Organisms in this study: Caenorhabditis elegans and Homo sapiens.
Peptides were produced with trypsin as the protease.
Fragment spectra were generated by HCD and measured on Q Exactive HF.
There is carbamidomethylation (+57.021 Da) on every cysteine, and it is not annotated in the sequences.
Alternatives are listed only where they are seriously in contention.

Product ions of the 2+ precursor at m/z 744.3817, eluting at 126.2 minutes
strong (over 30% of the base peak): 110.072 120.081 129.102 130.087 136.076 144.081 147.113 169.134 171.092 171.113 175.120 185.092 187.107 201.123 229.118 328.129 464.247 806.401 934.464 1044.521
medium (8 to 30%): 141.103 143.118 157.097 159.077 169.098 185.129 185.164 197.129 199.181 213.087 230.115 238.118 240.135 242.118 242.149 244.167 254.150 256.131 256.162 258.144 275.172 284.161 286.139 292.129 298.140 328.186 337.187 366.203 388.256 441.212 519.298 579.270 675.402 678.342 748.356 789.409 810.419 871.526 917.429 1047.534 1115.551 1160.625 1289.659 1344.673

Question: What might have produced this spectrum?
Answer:
1. LGTTASFYQMLQK (confident)

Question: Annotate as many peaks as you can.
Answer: 147.113 -> y1 | 275.172 -> y2 | 388.256 -> y3 | 519.298 -> y4 | 810.419 -> y6 | 1044.521 -> y8 | 1115.551 -> y9 | 171.113 -> b2 | 678.342 -> b7 | 129.102 -> y1-H2O | 130.087 -> y1-NH3 | 258.144 -> y2-NH3 | 254.150 -> b3-H2O | 143.118 -> a2 | 244.167 -> a3 | 120.081 -> imm F | 136.076 -> imm Y

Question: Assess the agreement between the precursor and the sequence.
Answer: -0.1 ppm, based on a calculated m/z of 744.3818.